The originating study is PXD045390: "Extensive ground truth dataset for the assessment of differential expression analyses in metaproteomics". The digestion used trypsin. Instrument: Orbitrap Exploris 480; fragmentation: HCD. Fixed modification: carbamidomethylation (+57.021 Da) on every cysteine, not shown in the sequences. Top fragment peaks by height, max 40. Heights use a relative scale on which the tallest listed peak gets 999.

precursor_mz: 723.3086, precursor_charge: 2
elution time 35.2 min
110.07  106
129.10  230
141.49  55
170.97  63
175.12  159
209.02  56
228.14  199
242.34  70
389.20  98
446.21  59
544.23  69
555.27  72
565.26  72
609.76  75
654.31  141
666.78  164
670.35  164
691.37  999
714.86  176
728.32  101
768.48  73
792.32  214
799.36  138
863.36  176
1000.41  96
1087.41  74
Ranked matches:
#1 INMSHASHDM(+15.99)MR, 0.55
#2 INMSHASHDMM(+15.99)R, 0.45
The doubt is over which residue is modified.
Precursor neutral mass: 1444.603 Da
Annotated peaks, taking the likeliest candidate: 792.32 -> y6, 228.14 -> b2, 863.36 -> y7, 666.78 -> y11++, 175.12 -> y1, 654.31 -> b6, 110.07 -> immonium H, 728.32 -> y6-CH4SO, 389.20 -> y3-CH4SO, 1000.41 -> y8, 565.26 -> b5-H2O, 544.23 -> y9++, 446.21 -> b4